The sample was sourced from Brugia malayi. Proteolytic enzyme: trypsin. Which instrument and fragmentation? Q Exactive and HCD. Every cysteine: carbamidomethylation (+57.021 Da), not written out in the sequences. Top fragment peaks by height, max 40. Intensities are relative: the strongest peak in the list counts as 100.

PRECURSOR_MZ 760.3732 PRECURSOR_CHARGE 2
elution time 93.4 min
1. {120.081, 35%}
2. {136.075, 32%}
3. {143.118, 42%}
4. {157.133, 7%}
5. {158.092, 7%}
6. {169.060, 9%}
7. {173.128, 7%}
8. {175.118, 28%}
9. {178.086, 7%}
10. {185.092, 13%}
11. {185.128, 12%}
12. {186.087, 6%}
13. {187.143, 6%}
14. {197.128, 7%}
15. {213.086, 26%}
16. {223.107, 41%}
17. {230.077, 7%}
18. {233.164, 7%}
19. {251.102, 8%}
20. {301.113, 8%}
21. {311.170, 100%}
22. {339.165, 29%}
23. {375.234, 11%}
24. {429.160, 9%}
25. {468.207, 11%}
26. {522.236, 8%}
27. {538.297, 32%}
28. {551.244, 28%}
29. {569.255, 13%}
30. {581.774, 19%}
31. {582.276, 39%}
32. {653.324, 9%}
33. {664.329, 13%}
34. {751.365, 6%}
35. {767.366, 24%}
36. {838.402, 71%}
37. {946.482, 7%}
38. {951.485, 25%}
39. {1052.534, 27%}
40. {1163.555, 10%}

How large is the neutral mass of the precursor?
A neutral mass of 1518.732 Da follows from (m/z − 1.00728) × 2.

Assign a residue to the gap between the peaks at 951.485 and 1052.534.
Delta = 101.049; match: threonine (T) (residue mass 101.048).

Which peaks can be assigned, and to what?
311.170 a4
838.402 y7
223.107 internal YS-CO
538.297 y4
136.075 Imm-Y
339.165 b4
551.244 b6-H2O
175.118 y1
1052.534 y9
951.485 y8
767.366 y6
664.329 b7-H2O
569.255 b6
185.128 internal IA
375.234 y3
468.207 b5
1163.555 y10-H2O
169.060 b2
653.324 y5
251.102 internal YS
301.113 internal AND
158.092 y1-NH3
230.077 internal ND
157.133 internal IA-CO
751.365 prec-H2O 2+
186.087 internal AN

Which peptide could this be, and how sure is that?
(pyro)-QGGIETIANDYSLR 0.99

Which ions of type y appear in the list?
y1, y3, y4, y5, y6, y7, y8 and y9.

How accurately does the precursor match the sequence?
Against the calculated m/z of 760.3730, the error is +0.3 ppm.

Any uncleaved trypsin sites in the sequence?
No.